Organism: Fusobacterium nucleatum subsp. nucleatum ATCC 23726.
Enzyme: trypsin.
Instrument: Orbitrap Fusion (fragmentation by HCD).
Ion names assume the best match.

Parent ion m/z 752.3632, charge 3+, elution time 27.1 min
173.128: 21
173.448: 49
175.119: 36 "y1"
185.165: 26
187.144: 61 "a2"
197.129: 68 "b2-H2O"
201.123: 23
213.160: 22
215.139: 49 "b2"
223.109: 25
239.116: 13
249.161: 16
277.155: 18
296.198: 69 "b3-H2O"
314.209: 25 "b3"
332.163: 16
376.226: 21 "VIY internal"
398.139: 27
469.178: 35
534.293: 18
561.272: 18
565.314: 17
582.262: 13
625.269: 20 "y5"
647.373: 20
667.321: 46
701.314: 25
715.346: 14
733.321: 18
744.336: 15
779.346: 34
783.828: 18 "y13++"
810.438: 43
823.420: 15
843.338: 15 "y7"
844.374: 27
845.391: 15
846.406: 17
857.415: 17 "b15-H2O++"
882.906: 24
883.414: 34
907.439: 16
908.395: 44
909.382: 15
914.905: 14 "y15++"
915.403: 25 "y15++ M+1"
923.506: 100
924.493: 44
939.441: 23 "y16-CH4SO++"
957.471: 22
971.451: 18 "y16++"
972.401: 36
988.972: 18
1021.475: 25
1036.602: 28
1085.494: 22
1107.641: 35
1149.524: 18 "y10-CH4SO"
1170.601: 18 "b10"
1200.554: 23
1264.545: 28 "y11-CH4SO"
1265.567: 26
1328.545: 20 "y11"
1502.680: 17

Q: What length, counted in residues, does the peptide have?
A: Peptide length = 19 residues.

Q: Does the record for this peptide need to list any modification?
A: Affirmative: oxidation on M14 and oxidation on M16.

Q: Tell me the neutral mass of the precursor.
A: Evaluating 3 × (m/z − 1.00728) gives 2254.068 Da.

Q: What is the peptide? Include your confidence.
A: ITVIYVTHDQIEAM[Oxidation]TM[Oxidation]SDR
Match probability: 0.99

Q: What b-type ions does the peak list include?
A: b2, b3 and b10.

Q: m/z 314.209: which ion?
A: m/z 314.209, ion b3, the first 3 residues (ITV), charge 1+.

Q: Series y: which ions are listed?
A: y1, y5, y7, y11, y13, y15 and y16.